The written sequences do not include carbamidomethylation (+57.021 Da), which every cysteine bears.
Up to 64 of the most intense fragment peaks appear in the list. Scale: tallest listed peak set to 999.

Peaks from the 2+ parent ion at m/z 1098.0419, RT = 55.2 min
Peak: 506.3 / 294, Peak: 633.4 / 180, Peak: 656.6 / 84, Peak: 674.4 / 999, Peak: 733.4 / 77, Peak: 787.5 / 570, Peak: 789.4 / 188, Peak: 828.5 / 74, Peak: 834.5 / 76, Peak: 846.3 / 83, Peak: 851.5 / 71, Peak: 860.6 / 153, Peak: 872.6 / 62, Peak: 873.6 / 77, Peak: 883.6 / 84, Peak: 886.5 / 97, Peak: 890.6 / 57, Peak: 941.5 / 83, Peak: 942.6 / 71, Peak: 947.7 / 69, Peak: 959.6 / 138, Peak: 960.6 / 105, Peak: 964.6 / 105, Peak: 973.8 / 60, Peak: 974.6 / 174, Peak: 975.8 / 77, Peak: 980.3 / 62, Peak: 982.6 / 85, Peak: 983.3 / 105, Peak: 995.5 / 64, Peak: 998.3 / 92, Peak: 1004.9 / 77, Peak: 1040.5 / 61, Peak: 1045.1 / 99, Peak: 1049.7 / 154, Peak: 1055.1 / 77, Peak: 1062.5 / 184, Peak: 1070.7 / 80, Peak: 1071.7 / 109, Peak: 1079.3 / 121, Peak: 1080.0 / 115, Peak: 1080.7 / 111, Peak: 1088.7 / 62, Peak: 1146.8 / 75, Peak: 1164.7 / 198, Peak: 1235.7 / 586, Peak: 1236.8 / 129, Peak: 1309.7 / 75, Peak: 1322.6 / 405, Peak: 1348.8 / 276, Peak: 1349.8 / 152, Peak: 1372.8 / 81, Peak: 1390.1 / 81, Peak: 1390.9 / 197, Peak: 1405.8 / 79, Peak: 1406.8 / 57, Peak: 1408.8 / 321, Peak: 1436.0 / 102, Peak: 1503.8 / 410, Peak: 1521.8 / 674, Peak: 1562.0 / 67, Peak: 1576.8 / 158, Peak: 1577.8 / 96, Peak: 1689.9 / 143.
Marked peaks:
- y4, 506.3
- y6 +PA, 674.4
- y7 +I, 787.5
- y8 +V, 886.5
- y9 +Y, 1049.7
- y10 +D, 1164.7
- y11 +A, 1235.7
- y12 +S, 1322.6
- y13 +L, 1436.0
- y18^2+, 998.3
- b8, 873.6
- b12, 1309.7
- b13 +V, 1408.8
- b14 +I, 1521.8
- b16 +PA, 1689.9
- b14-H2O, 1503.8
- y11 M+1, 1236.8
Top hit: SLVSEDELSADYVIPAPFDK
Estimated probability: 0.99
Modified residues: none; Elemental formula: C99H151N21O35; Monoisotopic mass: 2194.0681 Da; Mass error: +0.5 ppm; Explained intensity: 53%; Source protein: Bifunctional malic/malolactic enzyme (ytsJ, O34962); Organism: Bacillus subtilis; Precursor neutral mass: 2194.069 Da; Peptide ends: one end was not made by the enzyme; Order taken from the database: S1-L2, V3-E7, P15-A16, P17-K20

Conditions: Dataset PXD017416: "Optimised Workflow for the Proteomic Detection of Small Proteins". Species sampled: Bacillus subtilis subsp. subtilis str. 168. Proteins were proteolysed with trypsin. Fragmentation was carried out by CID. Fragment tolerance: 0.5 m/z.